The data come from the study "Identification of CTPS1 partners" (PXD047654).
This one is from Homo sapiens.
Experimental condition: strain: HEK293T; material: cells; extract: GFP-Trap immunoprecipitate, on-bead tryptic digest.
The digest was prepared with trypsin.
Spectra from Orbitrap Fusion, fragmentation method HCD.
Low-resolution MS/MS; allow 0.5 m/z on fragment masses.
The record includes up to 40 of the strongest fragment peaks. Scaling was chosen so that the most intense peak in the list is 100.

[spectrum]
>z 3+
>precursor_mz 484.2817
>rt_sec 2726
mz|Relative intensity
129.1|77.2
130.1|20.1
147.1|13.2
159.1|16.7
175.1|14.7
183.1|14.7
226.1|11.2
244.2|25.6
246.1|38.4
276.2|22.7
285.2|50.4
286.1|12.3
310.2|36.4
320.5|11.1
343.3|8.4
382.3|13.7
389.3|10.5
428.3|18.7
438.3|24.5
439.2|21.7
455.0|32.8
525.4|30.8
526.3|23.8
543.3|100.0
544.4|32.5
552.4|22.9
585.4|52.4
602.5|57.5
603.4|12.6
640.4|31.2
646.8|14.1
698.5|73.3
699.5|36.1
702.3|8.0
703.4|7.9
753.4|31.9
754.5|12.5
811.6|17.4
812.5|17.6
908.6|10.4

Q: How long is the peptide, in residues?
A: The peptide is 12 residues long.

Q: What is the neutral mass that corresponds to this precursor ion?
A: That works out to 1449.823 Da: (m/z − 1.00728) × 3.

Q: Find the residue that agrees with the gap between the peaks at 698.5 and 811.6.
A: The spacing of 113.1 matches leucine or isoleucine (L/I), whose residue mass is 113.1.

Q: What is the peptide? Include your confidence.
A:
* KDAIDPLLFKYK - secure

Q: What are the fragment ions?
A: 543.3 = b5, 129.1 = y1-H2O, 698.5 = y5, 585.4 = y4, 310.2 = y2, 699.5 = y5+i, 455.0 = y7(2+), 544.4 = b5+i, 753.4 = b7, 640.4 = b6, 244.2 = b2, 438.3 = y3, 428.3 = b4, 811.6 = y6, 147.1 = y1, 754.5 = b7+i, 226.1 = b2-H2O, 908.6 = y7

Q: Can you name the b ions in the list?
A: b2, b4, b5, b6 and b7.

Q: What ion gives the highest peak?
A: m/z 543.3 represents b5, namely the first 5 residues (KDAID), charge 1+.